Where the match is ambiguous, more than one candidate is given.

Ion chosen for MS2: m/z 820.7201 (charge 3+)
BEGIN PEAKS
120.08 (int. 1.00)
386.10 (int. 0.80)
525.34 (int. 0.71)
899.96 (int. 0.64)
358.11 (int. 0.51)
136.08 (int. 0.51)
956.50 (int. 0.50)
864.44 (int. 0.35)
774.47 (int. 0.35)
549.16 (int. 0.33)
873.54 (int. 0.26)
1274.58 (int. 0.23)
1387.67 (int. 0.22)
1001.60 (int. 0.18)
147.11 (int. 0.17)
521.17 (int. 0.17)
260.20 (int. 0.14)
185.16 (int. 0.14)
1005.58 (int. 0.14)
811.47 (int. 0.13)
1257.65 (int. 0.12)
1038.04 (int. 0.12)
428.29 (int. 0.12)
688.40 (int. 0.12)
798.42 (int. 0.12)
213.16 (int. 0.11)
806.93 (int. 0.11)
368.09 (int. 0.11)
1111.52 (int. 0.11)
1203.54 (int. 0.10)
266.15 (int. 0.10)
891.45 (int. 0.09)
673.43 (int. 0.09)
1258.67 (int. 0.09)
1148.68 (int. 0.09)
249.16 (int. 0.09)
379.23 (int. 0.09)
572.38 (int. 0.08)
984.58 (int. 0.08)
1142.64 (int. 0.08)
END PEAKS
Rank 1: C[Trioxidation]SFYLADQNIDHGFLYPPAIK (confidence 0.85)
Elemental formula: C113H162N26O34S
Monoisotopic mass: 2459.1467 Da
Precursor error: -3.4 ppm
Share of listed intensity explained: 75%
Source protein: Ectonucleotide pyrophosphatase/phosphodiesterase family member 3 (Enpp3, P97675)
Location: 679-699
Species: Rattus norvegicus
Observed mass: 2459.138 Da
Annotation: 120.08 (Imm-F), 136.08 (Imm-Y), 147.11 (y1+), 260.20 (y2+), 266.15 (internal PPA), 358.11 (a3+), 368.09 (b3-H2O+), 379.23 (internal PPAI), 386.10 (b3+), 428.29 (y4+), 521.17 (a4+), 525.34 (y5+), 549.16 (b4+), 688.40 (y6+), 798.42 (y14-NH3++), 806.93 (y14++), 864.44 (y15++), 891.45 (y16-NH3++), 899.96 (y16++), 956.50 (y17++), 1005.58 (y9+), 1038.04 (y18++), 1142.64 (y10+), 1257.65 (y11+)

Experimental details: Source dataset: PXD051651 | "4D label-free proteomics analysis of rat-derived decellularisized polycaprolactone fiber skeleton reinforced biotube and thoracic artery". The biological source of the sample is Rattus norvegicus. The study profiles the proteins in two decellularized rat-derived scaffolds to judge their capacity to induce vascular regeneration as vascular grafts. It compares a decellularized polycaprolactone fiber skeleton reinforced biotube with decellularized thoracic artery using label-free proteomics. Sample conditions: material: decellularized polycaprolactone fiber reinforced biotube. Protein digestion was performed with trypsin. The spectra come from Orbitrap Fusion, and fragmentation was by HCD.